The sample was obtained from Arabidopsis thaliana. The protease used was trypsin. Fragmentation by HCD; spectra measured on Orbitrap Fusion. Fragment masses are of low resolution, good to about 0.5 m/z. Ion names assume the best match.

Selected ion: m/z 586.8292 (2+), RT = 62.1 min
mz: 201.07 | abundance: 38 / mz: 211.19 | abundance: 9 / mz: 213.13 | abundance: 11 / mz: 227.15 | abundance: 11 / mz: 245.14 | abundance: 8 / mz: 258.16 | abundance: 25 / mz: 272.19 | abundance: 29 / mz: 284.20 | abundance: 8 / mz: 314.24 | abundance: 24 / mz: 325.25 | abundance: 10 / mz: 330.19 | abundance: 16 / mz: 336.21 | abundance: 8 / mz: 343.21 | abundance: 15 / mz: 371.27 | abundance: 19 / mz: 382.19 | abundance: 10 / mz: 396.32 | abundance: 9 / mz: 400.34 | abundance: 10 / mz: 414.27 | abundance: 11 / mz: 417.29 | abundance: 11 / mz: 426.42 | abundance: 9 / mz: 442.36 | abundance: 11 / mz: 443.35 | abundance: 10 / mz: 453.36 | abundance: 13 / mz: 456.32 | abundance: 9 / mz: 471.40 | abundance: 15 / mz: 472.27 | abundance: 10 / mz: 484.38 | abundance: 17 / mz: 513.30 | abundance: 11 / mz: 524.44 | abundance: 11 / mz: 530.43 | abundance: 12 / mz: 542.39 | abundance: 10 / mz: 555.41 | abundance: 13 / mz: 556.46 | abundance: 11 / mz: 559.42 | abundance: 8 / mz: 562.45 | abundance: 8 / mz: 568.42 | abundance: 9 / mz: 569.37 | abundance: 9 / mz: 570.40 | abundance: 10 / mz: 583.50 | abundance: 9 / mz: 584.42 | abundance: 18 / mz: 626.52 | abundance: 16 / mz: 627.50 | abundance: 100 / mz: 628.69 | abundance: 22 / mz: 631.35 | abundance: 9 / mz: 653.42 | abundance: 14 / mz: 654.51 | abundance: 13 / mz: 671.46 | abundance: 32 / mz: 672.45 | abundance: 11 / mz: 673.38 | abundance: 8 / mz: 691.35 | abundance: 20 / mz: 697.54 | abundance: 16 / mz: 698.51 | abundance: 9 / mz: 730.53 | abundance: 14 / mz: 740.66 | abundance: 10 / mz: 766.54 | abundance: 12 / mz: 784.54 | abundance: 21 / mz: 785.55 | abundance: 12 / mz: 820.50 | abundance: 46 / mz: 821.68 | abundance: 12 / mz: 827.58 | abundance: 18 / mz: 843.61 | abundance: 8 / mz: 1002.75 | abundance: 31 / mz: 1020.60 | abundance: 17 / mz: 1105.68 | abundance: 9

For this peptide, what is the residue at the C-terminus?
It is threonine (T).

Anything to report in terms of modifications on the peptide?
Nope.

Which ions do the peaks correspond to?
y6 = 631.35, b2 +SL = 201.07, b3 +A = 272.19, b4 +A = 343.21, b5 +A = 414.27, b6 +G = 471.40, b7 +A = 542.39, b8 +E = 671.46, b8(2+) = 336.21, b9 +I = 784.54, y3-18 = 258.16, y5-18 = 484.38, b4-18 = 325.25, b5-18 = 396.32, b6-18 = 453.36, b7-18 = 524.44, b8-18 = 653.42, b9-18 = 766.54, b8 iso1 = 672.45, b9 iso1 = 785.55

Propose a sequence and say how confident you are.
SLAAAGAEILVGT
ID confidence: almost certain
Not ruled out: none in contention

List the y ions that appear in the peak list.
y6.

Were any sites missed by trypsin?
Count: 0.